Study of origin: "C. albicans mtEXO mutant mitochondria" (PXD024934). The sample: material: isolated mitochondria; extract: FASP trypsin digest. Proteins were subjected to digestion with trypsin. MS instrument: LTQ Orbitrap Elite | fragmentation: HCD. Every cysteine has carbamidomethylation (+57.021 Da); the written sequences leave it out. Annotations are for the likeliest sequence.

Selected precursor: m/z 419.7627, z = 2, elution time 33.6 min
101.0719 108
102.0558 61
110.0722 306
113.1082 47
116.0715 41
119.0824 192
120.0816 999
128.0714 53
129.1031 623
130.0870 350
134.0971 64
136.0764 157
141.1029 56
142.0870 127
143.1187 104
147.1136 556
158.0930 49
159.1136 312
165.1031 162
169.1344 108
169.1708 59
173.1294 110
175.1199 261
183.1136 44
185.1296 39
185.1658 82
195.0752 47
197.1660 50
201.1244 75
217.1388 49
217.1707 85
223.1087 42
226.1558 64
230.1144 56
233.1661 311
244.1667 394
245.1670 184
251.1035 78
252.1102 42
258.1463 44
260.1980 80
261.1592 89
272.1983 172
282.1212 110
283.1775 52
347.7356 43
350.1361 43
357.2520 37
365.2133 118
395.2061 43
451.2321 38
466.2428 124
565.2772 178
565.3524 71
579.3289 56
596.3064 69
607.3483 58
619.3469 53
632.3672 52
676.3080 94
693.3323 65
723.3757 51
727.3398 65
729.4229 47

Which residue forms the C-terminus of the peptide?
Lysine, i.e. K.

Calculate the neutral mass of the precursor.
Result 837.511 Da; calc: (m/z − 1.00728) × 2.

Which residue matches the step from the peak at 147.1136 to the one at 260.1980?
A difference of 113.0844 is observed; it matches leucine or isoleucine (L/I), residue mass 113.0841.

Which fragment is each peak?
  147.1136 y1
  260.1980 y2
  347.7356 y6++
  282.1212 b3
  395.2061 b4
  466.2428 b5
  579.3289 b6
  129.1031 y1-H2O
  130.0870 y1-NH3
  110.0722 imm(H)

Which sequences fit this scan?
{"SGHIALLK": "high, 99%"}

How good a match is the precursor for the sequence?
The calculated m/z is 419.7609, so the error is +4.3 ppm.

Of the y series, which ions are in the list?
y1, y2 and y6.

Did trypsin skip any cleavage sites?
No.